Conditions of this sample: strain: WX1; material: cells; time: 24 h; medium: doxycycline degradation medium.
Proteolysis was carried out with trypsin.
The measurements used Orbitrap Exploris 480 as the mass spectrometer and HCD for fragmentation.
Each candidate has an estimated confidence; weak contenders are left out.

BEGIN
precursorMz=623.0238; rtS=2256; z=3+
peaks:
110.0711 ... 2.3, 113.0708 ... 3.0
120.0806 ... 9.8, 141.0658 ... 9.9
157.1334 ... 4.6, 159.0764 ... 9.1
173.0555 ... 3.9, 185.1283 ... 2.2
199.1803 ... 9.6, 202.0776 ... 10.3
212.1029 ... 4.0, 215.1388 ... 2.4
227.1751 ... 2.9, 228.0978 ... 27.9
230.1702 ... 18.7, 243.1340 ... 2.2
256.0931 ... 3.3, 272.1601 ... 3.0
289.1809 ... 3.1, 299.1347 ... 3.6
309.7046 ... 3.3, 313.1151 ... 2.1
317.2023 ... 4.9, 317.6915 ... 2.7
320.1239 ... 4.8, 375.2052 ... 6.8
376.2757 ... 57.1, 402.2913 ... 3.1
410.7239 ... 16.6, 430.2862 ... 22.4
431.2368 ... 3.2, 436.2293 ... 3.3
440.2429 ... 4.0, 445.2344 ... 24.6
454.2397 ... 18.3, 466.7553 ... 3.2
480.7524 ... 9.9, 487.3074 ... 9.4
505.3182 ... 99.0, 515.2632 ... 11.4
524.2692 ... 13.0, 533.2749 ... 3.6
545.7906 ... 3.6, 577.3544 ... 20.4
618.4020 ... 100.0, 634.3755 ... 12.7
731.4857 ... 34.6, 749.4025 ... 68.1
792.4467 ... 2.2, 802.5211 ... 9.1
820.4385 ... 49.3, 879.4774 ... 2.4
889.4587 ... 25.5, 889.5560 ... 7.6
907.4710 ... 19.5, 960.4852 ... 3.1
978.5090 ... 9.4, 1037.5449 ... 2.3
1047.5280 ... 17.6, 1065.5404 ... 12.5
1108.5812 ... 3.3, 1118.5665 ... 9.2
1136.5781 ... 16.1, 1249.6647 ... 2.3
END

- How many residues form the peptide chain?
  Number of residues: 14.

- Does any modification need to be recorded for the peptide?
  Yes (a TMT 6/10/11-plex tag on the N-terminus and a TMT 6/10/11-plex tag on K14).

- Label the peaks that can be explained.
  y1+: 376.28
y2+: 505.32
y3+: 618.40
y3++: 309.70
y4+: 731.49
y5+: 802.52
y6+: 889.56
b1+: 317.20
b2+: 430.29
b3+: 577.35
b4+: 634.38
b5+: 749.40
b6+: 820.44
b7+: 907.47
b8+: 978.51
b9+: 1065.54
b10+: 1136.58
b11+: 1249.66
y2-H2O+: 487.31
b7-H2O+: 889.46
b9-H2O+: 1047.53
b10-H2O+: 1118.57
a2+: 402.29
a6+: 792.45
a7+: 879.48
a9+: 1037.54
a10+: 1108.58
int AS-H2O: 141.07
int AI-CO: 157.13
int AS: 159.08
int GD: 173.06
int AI: 185.13
int II-CO: 199.18
int IE-CO: 215.14
int II: 227.18
int IE: 243.13
int SAI: 272.16
int FGD: 320.12
F immonium: 120.08
tag ion: 230.17

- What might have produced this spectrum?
  [+229.1629]-SIFGDASASAIIEK[+229.1629] (0.99)

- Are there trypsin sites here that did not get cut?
  No.

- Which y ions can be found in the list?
  y1, y2, y3, y4, y5 and y6.

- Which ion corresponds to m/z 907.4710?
  m/z 907.4710 is identified as b7+, representing the first 7 residues (SIFGDAS), charge 1+.

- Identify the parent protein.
  Ketoacyl-ACP synthase III (EU348_17395, A0A411DR63, Chryseobacterium indologenes), residues 154 to 167.